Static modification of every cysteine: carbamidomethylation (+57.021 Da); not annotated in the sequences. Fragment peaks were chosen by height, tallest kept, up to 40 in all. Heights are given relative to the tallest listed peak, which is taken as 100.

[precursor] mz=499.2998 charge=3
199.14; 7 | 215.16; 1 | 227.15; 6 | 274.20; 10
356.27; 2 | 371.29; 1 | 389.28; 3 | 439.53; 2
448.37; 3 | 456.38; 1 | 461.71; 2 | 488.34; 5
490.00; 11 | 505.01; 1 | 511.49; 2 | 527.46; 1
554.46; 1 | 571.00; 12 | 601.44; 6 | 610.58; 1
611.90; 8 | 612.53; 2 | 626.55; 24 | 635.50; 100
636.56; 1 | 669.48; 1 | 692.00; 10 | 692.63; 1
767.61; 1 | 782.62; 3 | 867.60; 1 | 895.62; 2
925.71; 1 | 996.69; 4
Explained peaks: 199.14 is a2; 227.15 is b2; 274.20 is y2; 389.28 is y3; 448.37 is b8(2+); 488.34 is y4; 571.00 is y10(2+); 601.44 is y5; 611.90 is b11(2+); 626.55 is y11-18(2+); 635.50 is y11(2+); 692.00 is y12(2+); 895.62 is b8
Plausible peptides: {"LLESKPVQIVDVR": "99%"}
Error: +0.4 ppm; Matched intensity: 82%; Bond coverage: 7 of 12; Observed mass: 1494.878 Da

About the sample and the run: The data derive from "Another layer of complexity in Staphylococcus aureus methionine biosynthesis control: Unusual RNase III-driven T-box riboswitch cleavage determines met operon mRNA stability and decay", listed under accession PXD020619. Sample organism: Staphylococcus aureus subsp. aureus str. Newman. Sample conditions: strain: Newman; material: cells; medium: chemically defined medium without methionine; treatment: methionine addition after methionine deprivation; dose: 10 mM methionine. Proteins were proteolysed with trypsin. Expect fragment mass errors of up to 0.5 m/z.